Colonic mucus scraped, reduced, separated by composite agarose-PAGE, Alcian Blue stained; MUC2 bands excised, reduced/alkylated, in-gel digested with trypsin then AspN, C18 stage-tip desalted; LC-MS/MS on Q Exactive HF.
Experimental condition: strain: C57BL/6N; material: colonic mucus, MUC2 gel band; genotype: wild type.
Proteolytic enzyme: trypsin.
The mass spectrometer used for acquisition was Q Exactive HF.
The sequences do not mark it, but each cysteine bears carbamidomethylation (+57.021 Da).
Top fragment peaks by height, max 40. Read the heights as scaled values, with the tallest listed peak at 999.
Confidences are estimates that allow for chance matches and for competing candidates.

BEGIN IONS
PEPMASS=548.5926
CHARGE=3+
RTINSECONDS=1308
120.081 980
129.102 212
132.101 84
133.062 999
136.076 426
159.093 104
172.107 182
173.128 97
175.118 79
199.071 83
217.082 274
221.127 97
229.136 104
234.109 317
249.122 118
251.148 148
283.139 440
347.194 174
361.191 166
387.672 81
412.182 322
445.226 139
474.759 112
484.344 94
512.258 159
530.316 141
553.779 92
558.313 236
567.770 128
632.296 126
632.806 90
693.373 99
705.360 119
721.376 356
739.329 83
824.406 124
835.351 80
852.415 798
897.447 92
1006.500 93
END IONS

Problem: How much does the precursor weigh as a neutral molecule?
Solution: 1642.756 Da, the result of (m/z minus 1.00728) times 3.

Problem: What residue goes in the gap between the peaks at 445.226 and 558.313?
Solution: The difference is 113.087, which corresponds to leucine or isoleucine (L/I), residue mass 113.084.

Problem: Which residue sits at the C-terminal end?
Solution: N, that is, asparagine.

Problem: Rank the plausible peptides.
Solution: LHGHLYMPGQEFTN
Reliability: 99%

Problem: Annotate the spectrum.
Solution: {"120.081": "immonium F", "133.062": "y1+", "136.076": "immonium Y", "217.082": "y2-NH3+", "221.127": "FT-CO internal", "234.109": "y2+", "249.122": "FT internal", "251.148": "b2+", "283.139": "PGQ internal", "361.191": "b6++", "412.182": "PGQE internal", "445.226": "b4+", "530.316": "a5+", "558.313": "b5+", "567.770": "b10++", "632.296": "b11++", "721.376": "b6+", "852.415": "b7+", "1006.500": "b9+"}